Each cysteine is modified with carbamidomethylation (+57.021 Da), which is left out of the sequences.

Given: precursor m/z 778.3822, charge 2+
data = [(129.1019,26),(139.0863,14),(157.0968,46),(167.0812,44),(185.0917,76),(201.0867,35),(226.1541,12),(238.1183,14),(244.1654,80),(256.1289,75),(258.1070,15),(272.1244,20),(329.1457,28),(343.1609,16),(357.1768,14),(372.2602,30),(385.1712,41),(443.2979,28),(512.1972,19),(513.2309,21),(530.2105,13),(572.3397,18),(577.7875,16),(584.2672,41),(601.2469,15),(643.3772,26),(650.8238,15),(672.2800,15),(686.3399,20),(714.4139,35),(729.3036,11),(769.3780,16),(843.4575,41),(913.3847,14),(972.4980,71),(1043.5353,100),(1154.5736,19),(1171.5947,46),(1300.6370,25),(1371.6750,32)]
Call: (ac)-AAAEQAEEAAEAKPK (very likely, 90%)
Modifications: acetylation on the N-terminus | Intensity explained: 93% | Bonds covered: 12 of 14 | Source protein: Small ribosomal subunit protein uS2 (rpsB, A0A2G9IGJ8) | Protein's organism: Prevotella intermedia | Precursor neutral mass: 1554.750 Da
Ion assignments:
* 1043.54 = y10
* 244.17 = y2
* 185.09 = b2
* 256.13 = b3
* 972.50 = y9
* 157.10 = a2
* 1171.59 = y11
* 167.08 = b2-H2O
* 385.17 = b4
* 843.46 = y8
* 584.27 = b6
* 714.41 = y7
* 201.09 = internal AE
* 1371.68 = y13
* 372.26 = y3
* 443.30 = y4
* 329.15 = internal AEQ
* 643.38 = y6
* 129.10 = y1-H2O
* 1300.64 = y12
* 513.23 = b5
* 272.12 = internal AAE
* 686.34 = y13^2+
* 1154.57 = y11-NH3
* 572.34 = y5
* 577.79 = y11-NH3^2+
* 343.16 = internal AAEA
* 769.38 = precursor-H2O^2+
* 258.11 = internal EQ
* 650.82 = y12^2+
* 238.12 = b3-H2O
* 913.38 = b9
* 357.18 = a4
* 226.15 = y2-H2O

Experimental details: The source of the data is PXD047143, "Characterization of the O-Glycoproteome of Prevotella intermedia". Material from Prevotella intermedia ATCC 25611 = DSM 20706 was analysed. Cells lysed and fractionated; SDS-PAGE into 12 gel segments, in-gel trypsin digestion; Dionex UHPLC with Orbitrap Fusion Lumos, FAIMS, HCD/CID/ETD/EThcD. Sample conditions: strain: ATCC 25611. Peptides were produced with trypsin as the protease. Instrument used: Orbitrap Fusion Lumos.